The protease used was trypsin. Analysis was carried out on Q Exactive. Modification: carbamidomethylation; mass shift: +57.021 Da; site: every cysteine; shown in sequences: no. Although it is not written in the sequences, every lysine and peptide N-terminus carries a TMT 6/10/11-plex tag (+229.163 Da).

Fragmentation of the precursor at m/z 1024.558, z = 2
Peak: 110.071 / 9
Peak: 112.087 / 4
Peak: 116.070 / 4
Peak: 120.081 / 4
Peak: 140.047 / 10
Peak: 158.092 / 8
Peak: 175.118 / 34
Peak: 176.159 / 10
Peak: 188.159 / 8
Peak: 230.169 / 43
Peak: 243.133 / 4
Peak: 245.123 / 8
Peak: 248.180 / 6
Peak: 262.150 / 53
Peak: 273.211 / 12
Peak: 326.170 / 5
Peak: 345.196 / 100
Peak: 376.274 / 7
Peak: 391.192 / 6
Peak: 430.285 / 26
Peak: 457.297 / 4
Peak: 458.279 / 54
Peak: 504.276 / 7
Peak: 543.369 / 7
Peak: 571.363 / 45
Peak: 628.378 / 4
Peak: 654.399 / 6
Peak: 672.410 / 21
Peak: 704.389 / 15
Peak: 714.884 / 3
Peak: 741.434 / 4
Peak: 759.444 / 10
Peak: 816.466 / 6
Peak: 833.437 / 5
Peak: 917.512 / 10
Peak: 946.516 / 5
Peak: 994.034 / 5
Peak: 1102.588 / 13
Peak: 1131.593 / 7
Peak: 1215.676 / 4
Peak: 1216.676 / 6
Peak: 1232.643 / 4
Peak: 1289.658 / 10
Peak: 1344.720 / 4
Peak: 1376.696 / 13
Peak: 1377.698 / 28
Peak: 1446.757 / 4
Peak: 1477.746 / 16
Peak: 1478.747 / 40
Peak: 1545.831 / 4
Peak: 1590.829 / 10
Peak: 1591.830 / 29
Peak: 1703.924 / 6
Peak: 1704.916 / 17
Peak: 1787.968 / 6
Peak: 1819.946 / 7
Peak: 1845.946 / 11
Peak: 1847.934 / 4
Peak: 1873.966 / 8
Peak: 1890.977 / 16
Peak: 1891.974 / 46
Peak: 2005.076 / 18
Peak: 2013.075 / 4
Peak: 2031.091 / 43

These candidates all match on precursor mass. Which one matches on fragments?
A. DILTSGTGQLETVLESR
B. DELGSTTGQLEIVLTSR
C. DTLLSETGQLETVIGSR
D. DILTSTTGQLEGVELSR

Select A (DILTSGTGQLETVLESR). Count of matched b and y ions: 24 for A, 6 for B, 9 for C and 14 for D.

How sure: 99%
Matched peaks:
y1 175.118
y2 262.150
y3 391.192
y4 504.276
y6 704.389
y7 833.437
y8 946.516
y10 1131.593
y11 1232.643
y12 1289.658
y13 1376.696
y14 1477.746
y15 1590.829
y16 1703.924
b1 345.196
b2 458.279
b3 571.363
b4 672.410
b5 759.444
b6 816.466
b7 917.512
b9 1102.588
b10 1215.676
b11 1344.720
y1-NH3 158.092
y2-NH3 245.123
b4-H2O 654.399
b5-H2O 741.434
a2 430.285
a3 543.369
int(LE) 243.133
imm. R-NH3 112.087
whole tag 230.169
b10 isotope 1216.676